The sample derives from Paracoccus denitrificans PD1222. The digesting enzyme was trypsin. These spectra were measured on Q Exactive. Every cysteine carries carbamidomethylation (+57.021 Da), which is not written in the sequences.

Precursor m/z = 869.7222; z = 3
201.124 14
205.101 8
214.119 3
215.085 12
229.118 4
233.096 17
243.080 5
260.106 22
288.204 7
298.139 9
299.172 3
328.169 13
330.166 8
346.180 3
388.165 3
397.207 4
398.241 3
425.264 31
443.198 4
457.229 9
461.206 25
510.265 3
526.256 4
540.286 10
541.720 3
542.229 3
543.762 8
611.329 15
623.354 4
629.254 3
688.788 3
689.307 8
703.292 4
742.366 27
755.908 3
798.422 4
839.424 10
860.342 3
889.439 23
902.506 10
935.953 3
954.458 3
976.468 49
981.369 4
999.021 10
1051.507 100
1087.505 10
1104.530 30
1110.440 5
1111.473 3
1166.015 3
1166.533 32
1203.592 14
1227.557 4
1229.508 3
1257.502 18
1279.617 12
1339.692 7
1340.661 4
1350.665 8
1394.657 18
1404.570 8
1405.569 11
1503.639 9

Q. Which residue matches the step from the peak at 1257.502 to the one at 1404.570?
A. The spacing of 147.068 matches phenylalanine (F), whose residue mass is 147.068.

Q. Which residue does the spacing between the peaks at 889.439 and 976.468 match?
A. The gap equals 87.029 and corresponds to serine (S), which has a residue mass of 87.032.

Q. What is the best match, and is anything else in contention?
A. MQQGYDHSYFFVQSFMADHIR
Confidence: confident
Other contenders: none found

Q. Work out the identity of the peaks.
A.
- 243.080: b2-NH3
- 260.106: b2
- 288.204: y2
- 388.165: b3
- 425.264: y3
- 540.286: y4
- 543.762: y9-H2O^2
- 611.329: y5
- 629.254: b10^2
- 742.366: y6
- 860.342: b7
- 889.439: y7
- 976.468: y8
- 1087.505: y9-NH3
- 1104.530: y9
- 1110.440: b9
- 1166.015: y19-NH3^2
- 1203.592: y10
- 1229.508: a10
- 1257.502: b10
- 1350.665: y11
- 1404.570: b11
- 1405.569: b11 13C
- 1503.639: b12

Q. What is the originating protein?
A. S-formylglutathione hydrolase (fghA, A1AXZ2), residues 252 to 272.

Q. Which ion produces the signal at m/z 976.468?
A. The peak at m/z 976.468 is assigned to y8, which represents the last 8 residues (SFMADHIR), charge 1+.